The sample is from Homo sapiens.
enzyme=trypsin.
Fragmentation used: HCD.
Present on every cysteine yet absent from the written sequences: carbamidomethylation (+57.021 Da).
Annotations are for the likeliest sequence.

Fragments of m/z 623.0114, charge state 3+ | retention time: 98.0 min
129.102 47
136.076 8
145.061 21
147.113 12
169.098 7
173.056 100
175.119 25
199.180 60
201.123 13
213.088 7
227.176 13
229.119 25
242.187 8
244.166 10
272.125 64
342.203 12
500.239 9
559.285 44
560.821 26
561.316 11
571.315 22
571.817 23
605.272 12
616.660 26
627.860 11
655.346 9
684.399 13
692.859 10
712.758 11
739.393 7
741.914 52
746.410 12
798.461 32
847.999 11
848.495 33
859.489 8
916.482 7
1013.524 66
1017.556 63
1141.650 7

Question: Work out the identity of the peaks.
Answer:
m/z 147.113: y1 +K
m/z 916.482: y8
m/z 1013.524: y9 +P
m/z 571.315: y10++ +K
m/z 627.860: y11++ +L
m/z 684.399: y12++ +L
m/z 741.914: y13++ +D
m/z 798.461: y14++ +I
m/z 847.999: y15++ +V
m/z 173.056: b1 +(+43.01)-E
m/z 272.125: b2 +V
m/z 500.239: b4 +ID
m/z 129.102: y1-H2O
m/z 145.061: a1
m/z 199.180: int LL-CO
m/z 201.123: int ID-CO
m/z 213.088: int PD
m/z 227.176: int LL
m/z 229.119: int ID
m/z 242.187: int LK
m/z 342.203: int IDL
m/z 571.817: y10++ 13C

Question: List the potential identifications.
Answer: {"(+43.01)-EVIDLLKPDQVEGIQK": "99%"}